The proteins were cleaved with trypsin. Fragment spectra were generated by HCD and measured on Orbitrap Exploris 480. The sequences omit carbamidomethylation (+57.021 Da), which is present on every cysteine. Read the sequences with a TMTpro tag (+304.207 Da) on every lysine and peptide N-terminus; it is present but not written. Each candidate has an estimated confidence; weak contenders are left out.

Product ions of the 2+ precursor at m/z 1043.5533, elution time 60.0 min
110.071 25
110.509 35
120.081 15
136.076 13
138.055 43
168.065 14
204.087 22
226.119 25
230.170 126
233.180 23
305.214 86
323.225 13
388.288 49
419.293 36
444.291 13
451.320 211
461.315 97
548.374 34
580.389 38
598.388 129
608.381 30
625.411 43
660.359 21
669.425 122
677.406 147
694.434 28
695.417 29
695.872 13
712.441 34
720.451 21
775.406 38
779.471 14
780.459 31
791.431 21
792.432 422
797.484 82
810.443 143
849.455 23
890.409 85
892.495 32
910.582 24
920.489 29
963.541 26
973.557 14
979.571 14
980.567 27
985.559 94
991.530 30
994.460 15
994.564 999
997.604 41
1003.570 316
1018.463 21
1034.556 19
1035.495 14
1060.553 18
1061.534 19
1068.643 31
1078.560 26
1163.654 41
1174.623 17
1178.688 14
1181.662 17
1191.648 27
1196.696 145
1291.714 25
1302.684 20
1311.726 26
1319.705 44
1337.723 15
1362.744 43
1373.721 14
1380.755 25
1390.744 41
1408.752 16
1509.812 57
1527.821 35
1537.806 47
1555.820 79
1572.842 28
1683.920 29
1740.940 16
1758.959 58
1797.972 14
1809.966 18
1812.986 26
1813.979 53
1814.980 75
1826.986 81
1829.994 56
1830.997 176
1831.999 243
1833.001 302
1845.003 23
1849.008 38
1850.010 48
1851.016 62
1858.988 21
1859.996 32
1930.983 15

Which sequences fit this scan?
* RFS[Phospho]DGAASIQAFK, near certain, 99%

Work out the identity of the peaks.
Imm-F = 120.081, tag ion = 305.214, y1 = 451.320, b1 = 461.315, a2 = 580.389, y2 = 598.388, b2 = 608.381, b10-98(2+) = 660.359, y3 = 669.425, b3-98 = 677.406, b11-98(2+) = 695.872, y4-18 = 779.471, y4-17 = 780.459, b4-98 = 792.432, y4 = 797.484, b5-98 = 849.455, b4 = 890.409, b6-98 = 920.489, y6-17 = 980.567, b7-98 = 991.530, parent-98(2+) = 994.564, y6 = 997.604, b6 = 1018.463, parent-18(2+) = 1034.556, y7 = 1068.643, b8-98 = 1078.560, y9-18 = 1178.688, b9-98 = 1191.648, y9 = 1196.696, y10 = 1311.726, b10-98 = 1319.705, y11-98 = 1380.755, b11-98 = 1390.744, y12-98 = 1527.821, b12-98 = 1537.806

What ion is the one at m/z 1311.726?
Ion: y10. m/z: 1311.726. Corresponds to the last 10 residues (DGAASIQAFK), charge 1+.

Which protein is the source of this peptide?
Serine/threonine-protein kinase SIK3 (SIK3, Q9Y2K2), residues 624 to 636.